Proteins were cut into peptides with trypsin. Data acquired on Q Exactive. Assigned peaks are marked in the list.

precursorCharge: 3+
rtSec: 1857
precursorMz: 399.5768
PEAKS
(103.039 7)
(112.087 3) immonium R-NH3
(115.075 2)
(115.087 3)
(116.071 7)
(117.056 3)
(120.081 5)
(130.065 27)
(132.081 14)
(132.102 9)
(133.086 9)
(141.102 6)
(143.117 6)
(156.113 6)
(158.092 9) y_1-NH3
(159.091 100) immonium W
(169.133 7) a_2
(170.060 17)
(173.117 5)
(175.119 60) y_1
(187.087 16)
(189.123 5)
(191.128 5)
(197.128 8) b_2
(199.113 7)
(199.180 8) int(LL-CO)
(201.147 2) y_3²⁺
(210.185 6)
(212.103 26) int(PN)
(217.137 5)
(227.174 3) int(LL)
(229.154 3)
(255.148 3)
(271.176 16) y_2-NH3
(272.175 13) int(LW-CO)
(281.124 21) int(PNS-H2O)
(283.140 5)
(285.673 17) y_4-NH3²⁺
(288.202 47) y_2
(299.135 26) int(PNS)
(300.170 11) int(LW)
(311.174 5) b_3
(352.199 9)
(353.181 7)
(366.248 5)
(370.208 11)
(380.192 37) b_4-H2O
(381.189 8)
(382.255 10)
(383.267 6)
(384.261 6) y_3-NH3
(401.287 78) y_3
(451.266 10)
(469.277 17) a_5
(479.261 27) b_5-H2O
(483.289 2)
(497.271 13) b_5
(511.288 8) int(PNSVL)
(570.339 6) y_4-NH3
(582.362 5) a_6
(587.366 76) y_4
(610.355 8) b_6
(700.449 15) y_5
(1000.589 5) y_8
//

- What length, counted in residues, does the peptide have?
  Length: 10 residues.

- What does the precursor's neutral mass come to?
  It is 1195.709 Da, since (m/z − 1.00728) × 3 gives that value.

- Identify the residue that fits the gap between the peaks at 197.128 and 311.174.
  The spacing of 114.046 matches asparagine (N), whose residue mass is 114.043.

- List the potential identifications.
  VPNSVLWLLR 99%